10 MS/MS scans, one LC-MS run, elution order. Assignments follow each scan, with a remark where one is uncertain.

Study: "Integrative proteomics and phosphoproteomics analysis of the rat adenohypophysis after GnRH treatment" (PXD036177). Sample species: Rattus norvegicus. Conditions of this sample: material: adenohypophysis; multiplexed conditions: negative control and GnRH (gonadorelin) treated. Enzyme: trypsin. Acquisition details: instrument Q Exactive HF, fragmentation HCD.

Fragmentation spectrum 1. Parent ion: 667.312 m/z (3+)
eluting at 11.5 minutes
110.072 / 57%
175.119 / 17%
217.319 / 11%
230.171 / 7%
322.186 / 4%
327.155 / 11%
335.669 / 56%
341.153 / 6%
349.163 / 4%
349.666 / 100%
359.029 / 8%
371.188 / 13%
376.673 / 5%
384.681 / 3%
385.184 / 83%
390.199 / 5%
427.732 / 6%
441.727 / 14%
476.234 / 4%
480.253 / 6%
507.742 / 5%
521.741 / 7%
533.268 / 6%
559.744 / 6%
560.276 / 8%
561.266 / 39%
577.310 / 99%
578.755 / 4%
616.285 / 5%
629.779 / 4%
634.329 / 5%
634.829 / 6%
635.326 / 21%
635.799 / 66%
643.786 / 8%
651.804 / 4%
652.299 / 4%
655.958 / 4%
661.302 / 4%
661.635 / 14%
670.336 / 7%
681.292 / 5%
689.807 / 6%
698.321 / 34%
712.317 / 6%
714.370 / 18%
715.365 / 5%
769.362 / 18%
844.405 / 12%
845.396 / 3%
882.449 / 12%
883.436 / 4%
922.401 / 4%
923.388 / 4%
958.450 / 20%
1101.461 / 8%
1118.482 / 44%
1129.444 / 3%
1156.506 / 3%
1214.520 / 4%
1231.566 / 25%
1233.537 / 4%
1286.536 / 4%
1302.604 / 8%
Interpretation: none found

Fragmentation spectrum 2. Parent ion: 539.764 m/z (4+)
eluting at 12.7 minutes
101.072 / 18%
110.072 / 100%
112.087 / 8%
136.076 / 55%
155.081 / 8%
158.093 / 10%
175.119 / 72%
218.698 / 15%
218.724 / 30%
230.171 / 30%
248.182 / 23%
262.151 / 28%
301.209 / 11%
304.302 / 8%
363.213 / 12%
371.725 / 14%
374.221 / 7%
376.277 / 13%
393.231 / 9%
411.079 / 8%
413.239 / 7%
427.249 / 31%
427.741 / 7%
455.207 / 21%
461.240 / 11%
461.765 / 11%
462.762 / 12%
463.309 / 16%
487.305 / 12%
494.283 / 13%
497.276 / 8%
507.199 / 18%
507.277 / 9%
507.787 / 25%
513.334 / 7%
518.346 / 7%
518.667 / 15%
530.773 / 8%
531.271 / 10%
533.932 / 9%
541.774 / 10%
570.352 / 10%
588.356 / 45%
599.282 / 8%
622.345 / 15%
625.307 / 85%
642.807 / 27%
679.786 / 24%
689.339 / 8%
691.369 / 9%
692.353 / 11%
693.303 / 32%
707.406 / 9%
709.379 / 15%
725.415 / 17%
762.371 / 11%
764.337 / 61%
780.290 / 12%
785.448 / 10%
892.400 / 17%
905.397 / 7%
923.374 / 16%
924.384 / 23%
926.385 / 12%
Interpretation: (+229.16)-YTQSYSN(+0.98)C(+57.02)HGQHSK(+229.16)
How sure: 98%
Modified residues: a TMT 6/10/11-plex tag on the N-terminus, deamidation on N7, carbamidomethylation on C8 and a TMT 6/10/11-plex tag on K14; Bonds covered: 11 of 13; Stretches of unproven order: G10-H12
Fragment assignments: imm H = 110.072 | imm Y = 136.076 | tag ion = 230.171 | y9^2+ = 642.807 | imm Q = 101.072 | y2 = 463.309 | b3 = 622.345 | b4 = 709.379 | b2 = 494.283 | y1 = 376.277 | y6^2+ = 461.765 | b4-NH3 = 692.353 | y5 = 785.448 | y7^2+ = 541.774 | b1 = 393.231 | b4-H2O = 691.369 | y8^2+ = 599.282

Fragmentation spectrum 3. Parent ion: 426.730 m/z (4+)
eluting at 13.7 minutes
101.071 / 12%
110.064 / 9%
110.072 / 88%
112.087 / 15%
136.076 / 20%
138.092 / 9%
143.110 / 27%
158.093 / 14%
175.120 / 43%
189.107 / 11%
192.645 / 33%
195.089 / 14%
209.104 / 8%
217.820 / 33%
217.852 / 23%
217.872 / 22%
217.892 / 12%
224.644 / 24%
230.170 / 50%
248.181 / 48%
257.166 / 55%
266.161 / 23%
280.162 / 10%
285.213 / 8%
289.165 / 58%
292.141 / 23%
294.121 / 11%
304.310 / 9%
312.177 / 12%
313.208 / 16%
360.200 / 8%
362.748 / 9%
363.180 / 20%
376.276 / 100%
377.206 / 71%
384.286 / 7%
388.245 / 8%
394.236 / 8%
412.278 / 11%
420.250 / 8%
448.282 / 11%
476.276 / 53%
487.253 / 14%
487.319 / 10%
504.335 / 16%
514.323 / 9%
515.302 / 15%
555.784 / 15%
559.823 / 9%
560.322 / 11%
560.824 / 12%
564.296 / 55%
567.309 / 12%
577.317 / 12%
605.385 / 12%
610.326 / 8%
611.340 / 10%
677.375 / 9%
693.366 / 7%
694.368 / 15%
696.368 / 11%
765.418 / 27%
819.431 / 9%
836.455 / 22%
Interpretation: (+229.16)-M(+15.99)VTPGHAC(+57.02)TQK(+229.16)
How sure: 99%
Modified residues: a TMT 6/10/11-plex tag on the N-terminus, oxidation on M1, carbamidomethylation on C8 and a TMT 6/10/11-plex tag on K11; Bonds covered: 9 of 10; Stretches of unproven order: P4-G5
Fragment assignments: y1 = 376.276 | imm H = 110.072 | b1 = 377.206 | y8^2+ = 564.296 | b2 = 476.276 | tag ion = 230.170 | y4 = 765.418 | internal-PGH = 292.141 | y5 = 836.455 | internal-PGHA = 363.180 | y2 = 504.335 | y8-NH3^2+ = 555.784 | y6^2+ = 487.253 | y3 = 605.385 | imm Q = 101.071 | b3 = 577.317 | b2-CH4SO = 412.278 | a2 = 448.282 | y5-NH3 = 819.431

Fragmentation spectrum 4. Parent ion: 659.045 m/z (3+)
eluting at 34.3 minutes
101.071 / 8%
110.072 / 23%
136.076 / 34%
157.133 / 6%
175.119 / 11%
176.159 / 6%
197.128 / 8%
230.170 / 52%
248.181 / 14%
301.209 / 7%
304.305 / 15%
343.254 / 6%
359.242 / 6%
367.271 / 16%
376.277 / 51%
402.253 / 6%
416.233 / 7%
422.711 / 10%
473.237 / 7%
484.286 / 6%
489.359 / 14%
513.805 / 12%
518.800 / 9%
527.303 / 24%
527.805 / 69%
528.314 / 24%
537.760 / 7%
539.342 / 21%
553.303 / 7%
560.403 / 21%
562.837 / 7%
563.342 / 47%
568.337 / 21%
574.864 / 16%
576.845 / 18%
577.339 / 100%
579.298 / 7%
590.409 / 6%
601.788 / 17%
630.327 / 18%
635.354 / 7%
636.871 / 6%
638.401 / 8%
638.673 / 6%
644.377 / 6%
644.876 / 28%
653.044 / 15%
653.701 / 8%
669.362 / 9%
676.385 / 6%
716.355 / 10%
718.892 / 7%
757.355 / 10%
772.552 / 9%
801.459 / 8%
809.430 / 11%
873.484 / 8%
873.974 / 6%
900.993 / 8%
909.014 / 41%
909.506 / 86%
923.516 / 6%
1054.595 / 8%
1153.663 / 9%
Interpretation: no confident match

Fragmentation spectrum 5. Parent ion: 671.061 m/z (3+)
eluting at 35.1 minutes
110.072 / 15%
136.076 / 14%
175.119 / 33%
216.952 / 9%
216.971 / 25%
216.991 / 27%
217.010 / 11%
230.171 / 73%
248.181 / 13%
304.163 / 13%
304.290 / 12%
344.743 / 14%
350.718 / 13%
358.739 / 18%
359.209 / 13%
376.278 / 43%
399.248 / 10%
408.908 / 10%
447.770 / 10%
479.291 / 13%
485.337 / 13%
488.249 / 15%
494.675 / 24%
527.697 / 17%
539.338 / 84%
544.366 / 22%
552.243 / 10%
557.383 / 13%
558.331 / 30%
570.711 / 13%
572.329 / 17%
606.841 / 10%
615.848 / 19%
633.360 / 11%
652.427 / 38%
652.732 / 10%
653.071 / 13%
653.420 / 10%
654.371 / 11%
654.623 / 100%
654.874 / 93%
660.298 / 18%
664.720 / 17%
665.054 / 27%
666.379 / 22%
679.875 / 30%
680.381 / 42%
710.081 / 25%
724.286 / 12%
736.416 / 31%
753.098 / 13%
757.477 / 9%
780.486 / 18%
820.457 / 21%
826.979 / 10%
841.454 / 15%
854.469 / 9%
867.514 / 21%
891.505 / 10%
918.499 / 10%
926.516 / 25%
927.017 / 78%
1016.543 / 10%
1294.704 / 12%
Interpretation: (+229.16)-EK(+229.16)PSGWSQIYK(+229.16) isolated at M+1
How sure: 99%
Modified residues: a TMT 6/10/11-plex tag on the N-terminus, a TMT 6/10/11-plex tag on K2 and a TMT 6/10/11-plex tag on K11; Bonds covered: 8 of 10; Protein match: BRCA1 interacting helicase 1 (Ints2, A0A096MJ28); Taxon: Rattus norvegicus; Stretches of unproven order: P3-G5
Fragment assignments: y2 = 539.338 | tag ion = 230.171 | y1 = 376.278 | b8^2+ iso1 = 680.381 | y3 = 652.427 | b9^2+ = 736.416 | b8^2+ = 679.875 | precursor-NH3^3+ = 665.054 | y5 = 867.514 | b7^2+ = 615.848 | y4 = 780.486 | b2^2+ = 358.739 | b6^2+ = 572.329 | precursor-H2O^3+ = 664.720 | imm Y = 136.076 | b1 = 359.209 | b5^2+ = 479.291 | y9 = 1294.704 | b7-H2O^2+ = 606.841

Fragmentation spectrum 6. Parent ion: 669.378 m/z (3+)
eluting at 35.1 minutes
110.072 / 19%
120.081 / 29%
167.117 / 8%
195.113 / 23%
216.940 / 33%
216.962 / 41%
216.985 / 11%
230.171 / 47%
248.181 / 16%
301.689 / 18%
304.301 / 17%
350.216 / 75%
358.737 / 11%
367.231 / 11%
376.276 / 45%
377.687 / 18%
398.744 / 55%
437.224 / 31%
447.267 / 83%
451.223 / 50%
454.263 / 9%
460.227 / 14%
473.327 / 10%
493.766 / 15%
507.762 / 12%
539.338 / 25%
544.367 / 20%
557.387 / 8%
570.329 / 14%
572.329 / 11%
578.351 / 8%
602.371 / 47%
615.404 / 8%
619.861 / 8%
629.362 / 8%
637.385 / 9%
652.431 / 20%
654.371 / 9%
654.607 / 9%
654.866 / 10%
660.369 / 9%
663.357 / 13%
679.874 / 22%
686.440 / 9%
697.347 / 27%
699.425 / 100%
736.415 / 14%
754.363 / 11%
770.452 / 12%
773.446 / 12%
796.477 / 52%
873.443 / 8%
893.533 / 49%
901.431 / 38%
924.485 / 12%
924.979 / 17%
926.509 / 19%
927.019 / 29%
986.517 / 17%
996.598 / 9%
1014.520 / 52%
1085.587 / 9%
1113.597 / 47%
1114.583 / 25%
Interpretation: (+229.16)-HSQN(+0.98)GFIVPPPPEK(+229.16)
How sure: 95%
Modified residues: a TMT 6/10/11-plex tag on the N-terminus, deamidation on N4 and a TMT 6/10/11-plex tag on K14; Bonds covered: 11 of 13; Protein match: Sorting nexin-1 (Snx1, Q99N27); Taxon: Rattus norvegicus; Stretches of unproven order: Q3-N4, P12-E13
Fragment assignments: y4 = 699.425 | y6^2+ = 447.267 | y4^2+ = 350.216 | y5^2+ = 398.744 | b7 = 1014.520 | y5 = 796.477 | b6^2+ = 451.223 | y6 = 893.533 | tag ion = 230.171 | y3 = 602.371 | b8 = 1113.597 | y1 = 376.276 | b6 = 901.431 | imm F = 120.081 | b4 = 697.347 | internal-PP = 195.113 | imm H = 110.072 | y3^2+ = 301.689 | b5^2+ = 377.687 | b7^2+ = 507.762 | b1 = 367.231 | b5 = 754.363 | b2 = 454.263 | a6 = 873.443 | internal-PP-CO = 167.117

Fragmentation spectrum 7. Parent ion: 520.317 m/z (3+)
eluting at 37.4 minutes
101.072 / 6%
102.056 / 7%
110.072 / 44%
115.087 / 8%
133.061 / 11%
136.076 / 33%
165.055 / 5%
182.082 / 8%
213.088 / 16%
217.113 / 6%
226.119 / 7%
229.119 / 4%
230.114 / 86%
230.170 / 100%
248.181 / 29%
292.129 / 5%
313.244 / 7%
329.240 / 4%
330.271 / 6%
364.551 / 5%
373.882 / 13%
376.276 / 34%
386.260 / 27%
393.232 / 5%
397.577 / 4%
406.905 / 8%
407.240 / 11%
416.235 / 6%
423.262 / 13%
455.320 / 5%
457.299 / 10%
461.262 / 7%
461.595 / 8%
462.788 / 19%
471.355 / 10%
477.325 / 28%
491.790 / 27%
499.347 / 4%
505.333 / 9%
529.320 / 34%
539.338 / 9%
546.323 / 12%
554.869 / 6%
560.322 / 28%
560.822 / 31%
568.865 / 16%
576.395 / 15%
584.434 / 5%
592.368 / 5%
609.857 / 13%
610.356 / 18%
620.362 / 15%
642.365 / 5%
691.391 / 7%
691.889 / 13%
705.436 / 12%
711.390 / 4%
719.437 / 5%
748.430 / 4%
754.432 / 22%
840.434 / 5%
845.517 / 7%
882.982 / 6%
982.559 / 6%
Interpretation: (+229.16)-GELPQVEVTK(+229.16) isolated at M+1
How sure: 99%
Modified residues: a TMT 6/10/11-plex tag on the N-terminus and a TMT 6/10/11-plex tag on K10; Bonds covered: 7 of 9; Stretches of unproven order: G1-E2, P4-Q5
Fragment assignments: tag ion = 230.170 | b3 = 529.320 | y1 = 376.276 | y2 = 477.325 | b5 = 754.432 | y3 = 576.395 | y4 = 705.436 | imm E = 102.056 | b2 = 416.235 | imm Q = 101.072

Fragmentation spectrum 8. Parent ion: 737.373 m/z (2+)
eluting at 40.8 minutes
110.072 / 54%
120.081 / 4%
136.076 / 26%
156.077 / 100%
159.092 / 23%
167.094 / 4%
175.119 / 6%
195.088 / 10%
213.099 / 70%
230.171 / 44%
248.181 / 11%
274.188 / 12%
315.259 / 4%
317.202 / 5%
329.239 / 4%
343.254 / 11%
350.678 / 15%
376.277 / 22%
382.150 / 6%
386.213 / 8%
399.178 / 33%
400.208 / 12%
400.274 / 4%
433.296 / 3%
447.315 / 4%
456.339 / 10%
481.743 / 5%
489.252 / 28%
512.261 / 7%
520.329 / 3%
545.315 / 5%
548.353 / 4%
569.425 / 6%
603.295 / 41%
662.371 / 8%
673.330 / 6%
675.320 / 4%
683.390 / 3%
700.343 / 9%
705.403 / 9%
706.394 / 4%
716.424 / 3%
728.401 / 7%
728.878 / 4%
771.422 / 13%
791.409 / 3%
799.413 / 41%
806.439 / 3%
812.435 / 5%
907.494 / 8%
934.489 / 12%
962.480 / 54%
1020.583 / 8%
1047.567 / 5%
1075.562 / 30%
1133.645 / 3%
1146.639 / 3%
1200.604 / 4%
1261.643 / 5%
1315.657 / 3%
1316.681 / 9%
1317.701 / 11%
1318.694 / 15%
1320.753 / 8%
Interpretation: (+229.16)-SGDNPVYIWGH
How sure: 99%
Modified residues: a TMT 6/10/11-plex tag on the N-terminus; Bonds covered: 9 of 10; Stretches of unproven order: G2-D3
Fragment assignments: y1 = 156.077 | y2 = 213.099 | b7 = 962.480 | imm H = 110.072 | tag ion = 230.171 | b4 = 603.295 | b6 = 799.413 | y3 = 399.178 | b8 = 1075.562 | b3 = 489.252 | imm Y = 136.076 | imm W = 159.092 | a6 = 771.422 | a7 = 934.489 | y2-H2O = 195.088 | b5 = 700.343 | y4 = 512.261 | a8 = 1047.567 | b9 = 1261.643 | b1 = 317.202 | y5 = 675.320

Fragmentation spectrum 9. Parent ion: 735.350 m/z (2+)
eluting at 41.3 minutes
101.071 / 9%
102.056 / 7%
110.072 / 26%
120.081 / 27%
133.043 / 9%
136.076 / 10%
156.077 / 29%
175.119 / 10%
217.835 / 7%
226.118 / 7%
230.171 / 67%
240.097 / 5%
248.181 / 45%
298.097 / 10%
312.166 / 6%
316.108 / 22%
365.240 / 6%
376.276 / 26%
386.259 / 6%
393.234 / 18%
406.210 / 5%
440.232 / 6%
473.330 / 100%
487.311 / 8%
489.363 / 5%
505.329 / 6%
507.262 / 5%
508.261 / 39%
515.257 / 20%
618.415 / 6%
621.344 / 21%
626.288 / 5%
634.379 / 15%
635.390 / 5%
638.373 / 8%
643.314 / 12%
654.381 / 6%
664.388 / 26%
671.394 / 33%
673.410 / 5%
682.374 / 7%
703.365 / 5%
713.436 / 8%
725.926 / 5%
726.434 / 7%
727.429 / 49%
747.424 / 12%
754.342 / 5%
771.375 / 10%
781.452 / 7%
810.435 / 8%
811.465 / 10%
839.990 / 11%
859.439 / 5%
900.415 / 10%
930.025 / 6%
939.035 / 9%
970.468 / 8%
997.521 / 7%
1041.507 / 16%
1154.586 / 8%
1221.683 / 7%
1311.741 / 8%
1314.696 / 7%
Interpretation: (+229.16)-GFTFQC(+57.02)AIC(+57.02)H
How sure: 85%
Modified residues: a TMT 6/10/11-plex tag on the N-terminus, carbamidomethylation on C6 and carbamidomethylation on C9; Bonds covered: 6 of 9; Protein match: WD repeat domain 59 (Wdr59, A0A8I6G9F8); Taxon: Rattus norvegicus; Stretches of unproven order: G1-F4
Fragment assignments: tag ion = 230.171 | y1 = 156.077 | imm F = 120.081 | imm H = 110.072 | y2 = 316.108 | b7 = 1041.507 | y2-H2O = 298.097 | imm C(cam) = 133.043 | imm Q = 101.071 | b5 = 810.435 | b6 = 970.468 | b8 = 1154.586 | b4 = 682.374 | a4 = 654.381

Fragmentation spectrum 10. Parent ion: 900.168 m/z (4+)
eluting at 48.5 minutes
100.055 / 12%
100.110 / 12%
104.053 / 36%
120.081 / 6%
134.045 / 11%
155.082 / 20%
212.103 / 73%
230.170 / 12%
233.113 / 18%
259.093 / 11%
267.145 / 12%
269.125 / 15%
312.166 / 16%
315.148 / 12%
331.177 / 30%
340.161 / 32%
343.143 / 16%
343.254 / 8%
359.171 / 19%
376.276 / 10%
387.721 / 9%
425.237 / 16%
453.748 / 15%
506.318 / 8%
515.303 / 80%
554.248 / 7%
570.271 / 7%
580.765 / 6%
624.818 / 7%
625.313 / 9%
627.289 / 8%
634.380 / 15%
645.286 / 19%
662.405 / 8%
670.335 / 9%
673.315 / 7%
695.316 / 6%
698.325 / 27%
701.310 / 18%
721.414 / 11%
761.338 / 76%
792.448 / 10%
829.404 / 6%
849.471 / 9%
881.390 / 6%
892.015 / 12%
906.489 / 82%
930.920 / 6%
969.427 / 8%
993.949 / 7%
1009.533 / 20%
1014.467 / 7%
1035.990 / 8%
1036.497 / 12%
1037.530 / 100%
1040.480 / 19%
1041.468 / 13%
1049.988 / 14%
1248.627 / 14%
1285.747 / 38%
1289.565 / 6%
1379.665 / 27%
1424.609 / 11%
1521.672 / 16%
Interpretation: (+229.16)-LYQSAGGMPGGMPGGFPGGGAPPSGGASSGPTIEEVD plus a sodium ion in place of a proton (+21.982 Da), site not determined
How sure: 40%
Fragment assignments: b8 = 1037.530 | b7 = 906.489 | internal-PGG = 212.103 | imm M = 104.053 | internal-PGGGA = 340.161 | b12 = 1379.665 | a8 = 1009.533 | internal-PGGF = 359.171 | y2 = 233.113 | y16 = 1521.672 | internal-GGMP = 343.143 | internal-PGGG = 269.125 | b3 = 634.380 | b11 = 1248.627 | tag ion = 230.170 | y1 = 134.045 | b4 = 721.414 | y15 = 1424.609 | b5 = 792.448 | b6 = 849.471 | b2 = 506.318 | b1 = 343.254 | y8 = 881.390 | imm F = 120.081